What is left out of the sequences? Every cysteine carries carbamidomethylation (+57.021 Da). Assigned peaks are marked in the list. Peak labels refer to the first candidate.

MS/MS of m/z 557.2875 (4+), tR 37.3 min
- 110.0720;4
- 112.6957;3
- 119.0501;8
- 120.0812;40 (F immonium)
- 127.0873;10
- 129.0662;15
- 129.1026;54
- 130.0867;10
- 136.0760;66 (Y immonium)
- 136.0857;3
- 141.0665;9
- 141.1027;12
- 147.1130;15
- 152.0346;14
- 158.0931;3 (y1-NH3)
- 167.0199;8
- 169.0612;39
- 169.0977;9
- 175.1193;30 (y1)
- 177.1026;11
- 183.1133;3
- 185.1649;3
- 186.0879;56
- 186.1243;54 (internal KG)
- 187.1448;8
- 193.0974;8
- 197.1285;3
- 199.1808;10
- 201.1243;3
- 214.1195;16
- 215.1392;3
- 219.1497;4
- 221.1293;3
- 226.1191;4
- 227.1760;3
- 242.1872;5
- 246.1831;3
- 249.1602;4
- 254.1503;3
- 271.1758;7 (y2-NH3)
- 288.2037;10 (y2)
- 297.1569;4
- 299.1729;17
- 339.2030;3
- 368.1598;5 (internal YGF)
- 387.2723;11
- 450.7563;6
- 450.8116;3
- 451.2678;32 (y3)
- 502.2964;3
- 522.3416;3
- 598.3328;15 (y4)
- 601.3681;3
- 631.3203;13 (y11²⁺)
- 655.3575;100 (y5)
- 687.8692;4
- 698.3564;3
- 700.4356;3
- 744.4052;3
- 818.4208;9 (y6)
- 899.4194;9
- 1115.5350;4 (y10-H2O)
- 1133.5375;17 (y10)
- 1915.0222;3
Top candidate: (-17.03)-QPRIVEMKKGSNGYGFYLR
Confidence: 90%
Not ruled out: none
Molecular formula: C101H156N28O27S | Theoretical neutral mass: 2225.1415 Da | Error: -9.3 ppm | Matched intensity: 48% | Cleavages seen: 8 of 18 | Observed mass: 2225.121 Da

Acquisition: The sample derives from Homo sapiens. For these spectra the fragmentation method was HCD.